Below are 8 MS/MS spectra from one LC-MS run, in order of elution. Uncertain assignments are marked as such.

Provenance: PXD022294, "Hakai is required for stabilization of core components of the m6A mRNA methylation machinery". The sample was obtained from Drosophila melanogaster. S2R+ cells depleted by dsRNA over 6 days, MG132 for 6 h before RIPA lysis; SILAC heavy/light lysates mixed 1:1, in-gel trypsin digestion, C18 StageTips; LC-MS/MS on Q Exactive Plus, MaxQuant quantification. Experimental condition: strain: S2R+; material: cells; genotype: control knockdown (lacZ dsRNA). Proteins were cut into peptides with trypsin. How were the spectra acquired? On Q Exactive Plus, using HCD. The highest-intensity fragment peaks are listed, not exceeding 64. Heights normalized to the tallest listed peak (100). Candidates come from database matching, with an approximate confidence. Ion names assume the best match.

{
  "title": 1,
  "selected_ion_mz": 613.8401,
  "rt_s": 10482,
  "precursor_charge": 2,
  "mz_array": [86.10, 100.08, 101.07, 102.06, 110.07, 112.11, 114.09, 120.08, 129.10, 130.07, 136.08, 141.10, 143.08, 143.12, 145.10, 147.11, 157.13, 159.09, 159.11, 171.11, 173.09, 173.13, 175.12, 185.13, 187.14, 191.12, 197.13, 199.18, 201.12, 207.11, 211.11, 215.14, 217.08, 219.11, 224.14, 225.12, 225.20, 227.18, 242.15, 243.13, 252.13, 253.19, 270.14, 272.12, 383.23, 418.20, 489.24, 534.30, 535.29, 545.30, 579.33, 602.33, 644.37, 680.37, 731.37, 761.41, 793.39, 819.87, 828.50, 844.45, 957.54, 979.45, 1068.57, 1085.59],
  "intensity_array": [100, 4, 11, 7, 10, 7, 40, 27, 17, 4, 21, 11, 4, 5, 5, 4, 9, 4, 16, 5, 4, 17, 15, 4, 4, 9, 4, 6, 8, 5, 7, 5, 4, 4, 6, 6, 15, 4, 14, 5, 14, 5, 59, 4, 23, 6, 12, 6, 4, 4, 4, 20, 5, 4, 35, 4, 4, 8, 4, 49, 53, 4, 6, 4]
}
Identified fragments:
175.12 → y_1
418.20 → y_3
489.24 → y_4
602.33 → y_5
731.37 → y_6
844.45 → y_7
957.54 → y_8
1085.59 → y_9
270.14 → b_2
383.23 → b_3
1068.57 → y_9-NH3
534.30 → y_9-H2O²⁺
252.13 → b_2-H2O
114.09 → a_1
242.15 → a_2
157.13 → int. LA-CO
185.13 → int. LA
199.18 → int. LL-CO
215.14 → int. LE-CO
225.12 → int. LE-H2O
227.18 → int. LL
243.13 → int. LE
86.10 → immonium L/I
101.07 → immonium Q
102.06 → immonium E
Hits:
#1 [Acetyl]-VQLLELANER | 0.85
#2 something else | 0.15

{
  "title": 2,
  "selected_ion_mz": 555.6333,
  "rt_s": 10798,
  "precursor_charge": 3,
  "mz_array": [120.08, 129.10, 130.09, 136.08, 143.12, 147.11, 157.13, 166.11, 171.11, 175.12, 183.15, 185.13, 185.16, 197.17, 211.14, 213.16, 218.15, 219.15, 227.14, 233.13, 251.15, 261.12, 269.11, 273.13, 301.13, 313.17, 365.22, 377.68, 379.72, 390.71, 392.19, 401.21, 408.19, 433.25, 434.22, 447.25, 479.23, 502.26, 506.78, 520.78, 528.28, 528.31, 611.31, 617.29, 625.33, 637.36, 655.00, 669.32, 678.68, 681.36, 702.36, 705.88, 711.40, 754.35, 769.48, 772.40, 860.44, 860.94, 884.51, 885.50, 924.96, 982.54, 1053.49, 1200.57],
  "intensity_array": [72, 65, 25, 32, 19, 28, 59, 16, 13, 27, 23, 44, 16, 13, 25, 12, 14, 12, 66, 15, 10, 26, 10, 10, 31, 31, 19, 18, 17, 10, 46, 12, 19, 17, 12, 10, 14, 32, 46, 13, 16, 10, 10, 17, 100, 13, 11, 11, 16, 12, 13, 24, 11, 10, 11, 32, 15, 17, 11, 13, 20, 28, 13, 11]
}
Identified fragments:
147.11 → y_1
218.15 → y_2
365.22 → y_3
528.28 → y_4
625.33 → y_5
313.17 → y_5²⁺
772.40 → y_6
982.54 → y_8
637.36 → y_10²⁺
705.88 → y_11²⁺
392.19 → b_3
390.71 → b_6²⁺
447.25 → b_7²⁺
520.78 → b_8²⁺
129.10 → y_1-H2O
130.09 → y_1-NH3
227.14 → a_2
183.15 → int. PL-CO
211.14 → int. PL
233.13 → int. PY-CO
251.15 → int. LH
261.12 → int. PY
273.13 → int. HY-CO
301.13 → int. HY
408.19 → int. FPY
479.23 → int. PYFA
120.08 → immonium F
136.08 → immonium Y
Hits:
#1 [Delta:H(2)C(2)]-DLHYKPLFPYFAK | 0.85
#2 something else | 0.15

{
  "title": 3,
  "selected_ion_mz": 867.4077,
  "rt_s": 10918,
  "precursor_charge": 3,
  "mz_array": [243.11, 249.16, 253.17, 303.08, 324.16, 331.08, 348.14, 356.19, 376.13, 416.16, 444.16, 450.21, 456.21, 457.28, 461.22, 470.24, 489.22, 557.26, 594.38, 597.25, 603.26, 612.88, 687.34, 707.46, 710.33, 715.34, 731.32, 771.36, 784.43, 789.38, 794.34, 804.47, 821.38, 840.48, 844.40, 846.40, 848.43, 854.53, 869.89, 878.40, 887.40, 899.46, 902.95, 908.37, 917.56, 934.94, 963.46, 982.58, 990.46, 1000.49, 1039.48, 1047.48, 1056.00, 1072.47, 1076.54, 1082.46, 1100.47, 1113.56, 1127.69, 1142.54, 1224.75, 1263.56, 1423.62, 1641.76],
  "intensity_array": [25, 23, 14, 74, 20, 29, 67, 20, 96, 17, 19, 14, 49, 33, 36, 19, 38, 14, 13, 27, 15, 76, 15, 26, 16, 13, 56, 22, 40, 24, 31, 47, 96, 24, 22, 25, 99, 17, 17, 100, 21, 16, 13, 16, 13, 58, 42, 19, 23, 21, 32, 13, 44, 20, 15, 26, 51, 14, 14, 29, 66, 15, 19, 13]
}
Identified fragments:
848.43 → y_7
963.46 → y_8
1076.54 → y_9
715.34 → y_12²⁺
1641.76 → y_14
821.38 → y_14²⁺
878.40 → y_15²⁺
934.94 → y_16²⁺
1056.00 → y_18²⁺
376.13 → b_2
489.22 → b_3
603.26 → b_4
731.32 → b_5
844.40 → b_6
784.43 → y_7-CH4SO
899.46 → y_8-CH4SO
789.38 → y_14-CH4SO²⁺
869.89 → y_15-NH3²⁺
902.95 → y_16-CH4SO²⁺
990.46 → y_17-NH3²⁺
1047.48 → y_18-NH3²⁺
348.14 → a_2
461.22 → a_3
243.11 → int. NQ
356.19 → int. INQ
470.24 → int. NQIN
Hits:
#1 C[Nethylmaleimide]FINQINPDTDHIDPSIM[Oxidation]TQR selected as M+1 | 0.90

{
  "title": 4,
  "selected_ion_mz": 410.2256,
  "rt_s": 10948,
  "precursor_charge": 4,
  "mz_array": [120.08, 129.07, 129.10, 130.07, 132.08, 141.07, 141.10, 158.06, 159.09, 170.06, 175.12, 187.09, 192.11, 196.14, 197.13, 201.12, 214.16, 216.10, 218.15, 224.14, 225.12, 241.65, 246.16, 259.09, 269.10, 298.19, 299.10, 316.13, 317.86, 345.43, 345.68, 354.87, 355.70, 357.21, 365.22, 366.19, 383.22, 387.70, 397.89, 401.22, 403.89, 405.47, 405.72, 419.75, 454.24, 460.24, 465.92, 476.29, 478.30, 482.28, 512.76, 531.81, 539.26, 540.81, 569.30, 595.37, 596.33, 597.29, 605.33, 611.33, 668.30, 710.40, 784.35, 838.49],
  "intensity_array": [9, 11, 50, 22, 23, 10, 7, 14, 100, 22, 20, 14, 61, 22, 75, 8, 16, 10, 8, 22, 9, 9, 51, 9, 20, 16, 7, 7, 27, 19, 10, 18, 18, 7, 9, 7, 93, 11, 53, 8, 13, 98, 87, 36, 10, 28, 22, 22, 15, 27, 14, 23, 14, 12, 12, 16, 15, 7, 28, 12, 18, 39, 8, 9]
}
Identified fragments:
175.12 → y_1
246.16 → y_2
383.22 → y_3
192.11 → y_3²⁺
482.28 → y_4
241.65 → y_4²⁺
595.37 → y_5
298.19 → y_5²⁺
710.40 → y_6
355.70 → y_6²⁺
838.49 → y_7
419.75 → y_7²⁺
476.29 → y_8²⁺
317.86 → y_8³⁺
540.81 → y_9²⁺
605.33 → y_10²⁺
403.89 → y_10³⁺
465.92 → y_11³⁺
366.19 → y_3-NH3
531.81 → y_9-H2O²⁺
596.33 → y_10-H2O²⁺
224.14 → b_2-H2O
225.12 → b_2-NH3
539.26 → b_4-H2O
668.30 → b_5-H2O
512.76 → b_8-H2O²⁺
569.30 → b_9-H2O²⁺
214.16 → a_2
405.47 → p-H2O⁴⁺
405.72 → p-NH3⁴⁺
259.09 → int. EE
316.13 → int. WE
357.21 → int. LKD
159.09 → immonium W
Hits:
#1 QLWEELKDLVHAR selected as M+1 | 0.99

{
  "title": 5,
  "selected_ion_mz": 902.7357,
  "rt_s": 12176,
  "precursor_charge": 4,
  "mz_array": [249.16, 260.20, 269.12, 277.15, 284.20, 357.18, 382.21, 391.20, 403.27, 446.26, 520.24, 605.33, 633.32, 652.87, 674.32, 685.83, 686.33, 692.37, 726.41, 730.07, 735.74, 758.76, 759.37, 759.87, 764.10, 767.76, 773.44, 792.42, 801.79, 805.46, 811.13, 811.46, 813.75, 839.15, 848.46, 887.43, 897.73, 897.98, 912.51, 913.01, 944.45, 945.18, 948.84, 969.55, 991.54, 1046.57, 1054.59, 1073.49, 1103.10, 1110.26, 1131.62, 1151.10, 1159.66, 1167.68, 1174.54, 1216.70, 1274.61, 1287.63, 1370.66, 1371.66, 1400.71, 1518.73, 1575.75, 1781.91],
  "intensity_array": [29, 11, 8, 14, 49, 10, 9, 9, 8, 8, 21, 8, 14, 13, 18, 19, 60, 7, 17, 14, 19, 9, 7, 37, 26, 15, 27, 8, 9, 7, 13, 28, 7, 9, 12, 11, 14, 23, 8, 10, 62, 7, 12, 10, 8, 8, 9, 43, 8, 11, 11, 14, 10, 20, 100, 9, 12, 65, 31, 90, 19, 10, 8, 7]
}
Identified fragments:
260.20 → y_2
446.26 → y_4
674.32 → y_5
887.43 → y_7
944.45 → y_8
1073.49 → y_9
1174.54 → y_10
1287.63 → y_11
1400.71 → y_12
1781.91 → y_16
1151.10 → y_20²⁺
948.84 → y_25³⁺
991.54 → y_26³⁺
1110.26 → y_29³⁺
277.15 → b_2
391.20 → b_3
520.24 → b_4
633.32 → b_5
1054.59 → b_9
1167.68 → b_10
652.87 → b_11²⁺
848.46 → b_14²⁺
912.51 → b_15²⁺
1046.57 → b_18²⁺
1103.10 → b_19²⁺
735.74 → b_19³⁺
1159.66 → b_20²⁺
773.44 → b_20³⁺
811.13 → b_21³⁺
249.16 → a_2
605.33 → a_5
897.73 → p-NH3⁴⁺
269.12 → int. PGN
357.18 → int. LNE
382.21 → int. PGNI
811.46 → b_21³⁺ iso1
897.98 → p-NH3⁴⁺ iso1
913.01 → b_15²⁺ iso1
Hits:
#1 YLNEIKPPVIHYDLKPGNILLTEGNVC[Nethylmaleimide]GEIK selected as M+3 | 0.99

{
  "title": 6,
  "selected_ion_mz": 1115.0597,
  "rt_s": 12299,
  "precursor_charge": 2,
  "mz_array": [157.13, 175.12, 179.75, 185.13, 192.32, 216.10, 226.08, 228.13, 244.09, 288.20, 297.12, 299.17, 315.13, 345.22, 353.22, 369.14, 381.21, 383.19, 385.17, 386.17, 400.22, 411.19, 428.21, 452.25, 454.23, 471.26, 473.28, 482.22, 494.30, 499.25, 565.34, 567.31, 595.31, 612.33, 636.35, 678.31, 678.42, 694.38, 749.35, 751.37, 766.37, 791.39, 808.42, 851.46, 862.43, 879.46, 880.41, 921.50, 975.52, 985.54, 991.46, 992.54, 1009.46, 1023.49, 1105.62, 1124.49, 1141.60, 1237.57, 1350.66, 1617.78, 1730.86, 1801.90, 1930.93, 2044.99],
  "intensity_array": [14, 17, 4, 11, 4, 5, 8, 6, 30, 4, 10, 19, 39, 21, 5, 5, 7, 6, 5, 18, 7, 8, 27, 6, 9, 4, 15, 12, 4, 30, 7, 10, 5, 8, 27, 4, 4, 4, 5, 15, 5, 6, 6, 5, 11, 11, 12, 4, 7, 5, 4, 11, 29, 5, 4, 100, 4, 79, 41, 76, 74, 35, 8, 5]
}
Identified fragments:
175.12 → y_1
288.20 → y_2
345.22 → y_3
473.28 → y_4
636.35 → y_5
751.37 → y_6
880.41 → y_7
1009.46 → y_8
1124.49 → y_9
1237.57 → y_10
1350.66 → y_11
1617.78 → y_14
1730.86 → y_15
1801.90 → y_16
1930.93 → y_17
2044.99 → y_18
185.13 → b_2
299.17 → b_3
428.21 → b_4
499.25 → b_5
612.33 → b_6
766.37 → b_8
879.46 → b_9
992.54 → b_10
1105.62 → b_11
991.46 → y_8-H2O
411.19 → b_4-NH3
482.22 → b_5-NH3
595.31 → b_6-NH3
749.35 → b_8-NH3
862.43 → b_9-NH3
975.52 → b_10-NH3
157.13 → a_2
400.22 → a_4
471.26 → a_5
851.46 → a_9
216.10 → int. NE-CO
226.08 → int. NE-H2O
228.13 → int. IN
244.09 → int. NE
297.12 → int. NEA-H2O
315.13 → int. NEA
381.21 → int. LN[Ammonia-loss]GL
Hits:
#1 AINEALN[Ammonia-loss]GLLIDEEDYQGLR | 0.75
#2 something else | 0.25

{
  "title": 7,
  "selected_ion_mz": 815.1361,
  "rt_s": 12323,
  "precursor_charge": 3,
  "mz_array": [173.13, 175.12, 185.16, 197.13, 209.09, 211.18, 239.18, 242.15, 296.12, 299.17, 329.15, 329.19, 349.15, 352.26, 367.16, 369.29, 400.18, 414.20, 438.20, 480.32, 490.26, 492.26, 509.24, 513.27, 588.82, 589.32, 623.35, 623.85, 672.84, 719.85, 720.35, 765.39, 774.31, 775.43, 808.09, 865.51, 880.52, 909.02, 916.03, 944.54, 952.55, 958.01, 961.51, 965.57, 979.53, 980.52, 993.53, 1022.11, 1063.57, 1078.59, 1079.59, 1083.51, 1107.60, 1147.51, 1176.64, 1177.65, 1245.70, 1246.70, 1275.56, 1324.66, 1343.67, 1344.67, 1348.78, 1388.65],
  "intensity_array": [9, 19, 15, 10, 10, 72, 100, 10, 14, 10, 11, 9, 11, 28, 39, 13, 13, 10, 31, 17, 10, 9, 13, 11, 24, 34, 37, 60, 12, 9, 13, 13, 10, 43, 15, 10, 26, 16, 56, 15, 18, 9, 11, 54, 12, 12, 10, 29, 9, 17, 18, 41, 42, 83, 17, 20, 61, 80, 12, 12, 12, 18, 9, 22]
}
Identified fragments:
175.12 → y_1
1107.60 → y_9
1348.78 → y_11
880.52 → y_16²⁺
916.03 → y_17²⁺
965.57 → y_18²⁺
1022.11 → y_19²⁺
329.15 → b_3
400.18 → b_4
513.27 → b_5
Hits:
#1 VDNALVAGAGLILKPTMSLQFKR selected as M+1 | 0.90

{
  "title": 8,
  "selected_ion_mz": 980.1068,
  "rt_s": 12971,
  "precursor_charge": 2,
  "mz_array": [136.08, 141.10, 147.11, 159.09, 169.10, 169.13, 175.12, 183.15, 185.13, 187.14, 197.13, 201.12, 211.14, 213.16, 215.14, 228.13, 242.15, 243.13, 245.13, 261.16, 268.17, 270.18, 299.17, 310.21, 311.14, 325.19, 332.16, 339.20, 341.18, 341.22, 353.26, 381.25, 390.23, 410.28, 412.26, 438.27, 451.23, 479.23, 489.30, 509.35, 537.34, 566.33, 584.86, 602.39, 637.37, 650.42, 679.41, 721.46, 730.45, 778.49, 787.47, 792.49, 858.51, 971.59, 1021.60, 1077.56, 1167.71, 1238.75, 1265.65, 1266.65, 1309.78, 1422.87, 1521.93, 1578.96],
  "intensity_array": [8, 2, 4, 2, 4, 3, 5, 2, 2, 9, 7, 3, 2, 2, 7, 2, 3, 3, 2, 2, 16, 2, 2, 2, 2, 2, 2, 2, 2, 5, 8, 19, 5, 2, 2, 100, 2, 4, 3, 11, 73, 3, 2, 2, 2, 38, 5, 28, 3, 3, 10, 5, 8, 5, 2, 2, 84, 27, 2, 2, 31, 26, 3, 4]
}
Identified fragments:
147.11 → y_1
390.23 → y_4
489.30 → y_5
602.39 → y_6
730.45 → y_8
787.47 → y_9
858.51 → y_10
971.59 → y_11
1167.71 → y_13
1238.75 → y_14
1309.78 → y_15
1422.87 → y_16
1521.93 → y_17
1578.96 → y_18
197.13 → b_2
268.17 → b_3
381.25 → b_4
438.27 → b_5
537.34 → b_6
650.42 → b_7
721.46 → b_8
792.49 → b_9
169.13 → a_2
353.26 → a_4
410.28 → a_5
509.35 → a_6
141.10 → int. AP-CO
169.10 → int. AP
185.13 → int. AL
213.16 → int. VI
242.15 → int. GAL
270.18 → int. LGV
299.17 → int. GALG
310.21 → int. PVL
339.20 → int. AAPV
341.22 → int. ALGV
Hits:
#1 [Delta:H(2)C(2)]-LGALGVIAAPVLAGGAIVSGVK | 0.90